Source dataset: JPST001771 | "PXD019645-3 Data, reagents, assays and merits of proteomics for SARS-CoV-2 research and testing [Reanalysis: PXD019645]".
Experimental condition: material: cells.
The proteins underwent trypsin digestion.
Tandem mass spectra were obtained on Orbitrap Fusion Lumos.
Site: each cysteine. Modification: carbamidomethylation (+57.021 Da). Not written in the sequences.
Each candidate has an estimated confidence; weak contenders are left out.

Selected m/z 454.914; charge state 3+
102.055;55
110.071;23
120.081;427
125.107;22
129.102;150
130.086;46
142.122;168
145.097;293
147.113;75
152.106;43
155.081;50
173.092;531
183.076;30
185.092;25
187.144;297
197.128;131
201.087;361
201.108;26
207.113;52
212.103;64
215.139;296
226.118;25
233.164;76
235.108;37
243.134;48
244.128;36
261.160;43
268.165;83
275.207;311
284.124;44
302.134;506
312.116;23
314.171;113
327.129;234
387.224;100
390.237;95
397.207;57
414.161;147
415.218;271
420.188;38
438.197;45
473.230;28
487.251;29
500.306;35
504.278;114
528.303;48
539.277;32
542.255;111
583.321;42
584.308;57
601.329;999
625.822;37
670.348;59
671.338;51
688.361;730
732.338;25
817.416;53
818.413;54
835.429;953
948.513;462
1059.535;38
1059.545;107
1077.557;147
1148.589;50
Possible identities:
1) ITAEIFSPNDKK 0.99
Modifications: none
Elemental formula: C61H99N15O20
Share of listed intensity explained: 93%
Cleavages seen: 10 of 11
Neutral mass: 1361.720 Da
Peak labels: [(601.33, "y5"), (835.43, "y7"), (688.36, "y6"), (173.09, "internal-TA"), (302.13, "internal-TAE"), (948.51, "y8"), (120.08, "immonium F"), (201.09, "internal-AE"), (275.21, "y2"), (187.14, "a2"), (215.14, "b2"), (145.10, "internal-TA-CO"), (415.22, "b4"), (327.13, "internal-PND"), (129.10, "y1-H2O"), (1077.56, "y9"), (414.16, "internal-SPND"), (197.13, "b2-H2O"), (504.28, "y4"), (314.17, "internal-AEI"), (1059.55, "y9-H2O"), (387.22, "a4"), (390.24, "y3"), (268.17, "b3-H2O"), (233.16, "internal-IF-CO"), (147.11, "y1"), (212.10, "internal-PN"), (670.35, "y6-H2O"), (584.31, "y5-NH3"), (397.21, "b4-H2O"), (102.06, "immonium E"), (818.41, "y7-H2O isotope"), (817.42, "y7-H2O"), (207.11, "internal-FS-CO"), (671.34, "y6-NH3"), (1148.59, "y10"), (155.08, "internal-TA-H2O"), (243.13, "internal-EI"), (528.30, "b5"), (130.09, "y1-NH3"), (284.12, "internal-TAE-H2O"), (261.16, "internal-IF"), (583.32, "y5-H2O"), (235.11, "internal-FS"), (244.13, "y4-NH3++"), (500.31, "a5"), (539.28, "y9++"), (183.08, "internal-AE-H2O"), (487.25, "y4-NH3"), (185.09, "internal-SP")]